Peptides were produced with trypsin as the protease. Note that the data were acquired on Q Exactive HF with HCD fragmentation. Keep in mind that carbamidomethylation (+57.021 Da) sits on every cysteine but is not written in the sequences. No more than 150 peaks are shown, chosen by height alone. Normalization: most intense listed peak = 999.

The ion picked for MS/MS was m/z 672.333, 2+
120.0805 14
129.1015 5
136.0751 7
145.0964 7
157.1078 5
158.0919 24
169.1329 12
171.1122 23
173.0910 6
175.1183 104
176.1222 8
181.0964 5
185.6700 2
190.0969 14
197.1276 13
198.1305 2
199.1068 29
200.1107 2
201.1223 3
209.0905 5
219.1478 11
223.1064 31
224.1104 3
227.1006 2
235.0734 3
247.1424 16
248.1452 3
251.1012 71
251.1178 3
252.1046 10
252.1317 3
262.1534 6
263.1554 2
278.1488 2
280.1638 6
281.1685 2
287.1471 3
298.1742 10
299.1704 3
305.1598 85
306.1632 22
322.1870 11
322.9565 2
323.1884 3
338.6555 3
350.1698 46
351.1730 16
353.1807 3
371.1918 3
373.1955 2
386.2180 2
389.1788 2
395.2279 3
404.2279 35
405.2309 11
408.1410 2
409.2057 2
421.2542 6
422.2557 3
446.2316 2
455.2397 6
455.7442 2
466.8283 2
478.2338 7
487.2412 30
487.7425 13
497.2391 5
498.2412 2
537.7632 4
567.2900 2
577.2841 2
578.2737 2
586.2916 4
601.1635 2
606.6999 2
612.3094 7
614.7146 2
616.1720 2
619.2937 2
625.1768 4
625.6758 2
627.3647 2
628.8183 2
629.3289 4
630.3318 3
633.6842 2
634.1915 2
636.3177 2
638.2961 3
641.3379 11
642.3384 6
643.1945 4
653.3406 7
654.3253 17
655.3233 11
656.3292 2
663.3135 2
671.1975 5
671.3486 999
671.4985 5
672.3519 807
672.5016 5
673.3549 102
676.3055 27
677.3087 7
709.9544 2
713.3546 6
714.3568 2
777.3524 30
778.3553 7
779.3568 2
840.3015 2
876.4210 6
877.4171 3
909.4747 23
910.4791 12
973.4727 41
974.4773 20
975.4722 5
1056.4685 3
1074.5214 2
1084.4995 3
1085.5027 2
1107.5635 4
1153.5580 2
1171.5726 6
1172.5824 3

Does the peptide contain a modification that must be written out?
Yes, the following: oxidation on M10.

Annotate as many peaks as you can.
175.1183 is y1 +R, 676.3055 is y5, 777.3524 is y6 +T, 389.1788 is y6²⁺, 876.4210 is y7 +V, 973.4727 is y8 +P, 487.2412 is y8²⁺, 1074.5214 is y9 +T, 537.7632 is y9²⁺, 1171.5726 is y10 +P, 586.2916 is y10²⁺, 173.0910 is b2 +AT, 371.1918 is b4 +PT, 157.1078 is y1-H2O, 158.0919 is y1-NH3, 612.3094 is y5-CH4SO, 713.3546 is y6-CH4SO, 909.4747 is y8-CH4SO, 455.2397 is y8-CH4SO²⁺, 478.2338 is y8-H2O²⁺, 1153.5580 is y10-H2O, 577.2841 is y10-H2O²⁺, 252.1317 is b3-H2O, 353.1807 is b4-H2O, 145.0964 is a2, 280.1638 is int TPV-H2O, 298.1742 is int TPV, 395.2279 is int PTPV, 176.1222 is y1 13C, 281.1685 is int TPV-H2O 13C, 455.7442 is y8-CH4SO²⁺ 13C, 487.7425 is y8²⁺ 13C, 677.3087 is y5 13C, 714.3568 is y6-CH4SO 13C, 778.3553 is y6 13C, 779.3568 is y6 13C2, 877.4171 is y7 13C, 910.4791 is y8-CH4SO 13C, 974.4773 is y8 13C, 975.4722 is y8 13C2, 1172.5824 is y10 13C

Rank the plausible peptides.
{"ATPTPVTPEM[Oxidation]QR": "99%"}

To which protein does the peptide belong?
Nebulin (Neb, A0A571BF58), residues 7168 to 7179 (other genes whose proteins hold it: 1).

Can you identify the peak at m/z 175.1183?
m/z: 175.1183 | Ion: y1 | Description: the last residue (R), charge 1+

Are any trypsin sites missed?
None were missed.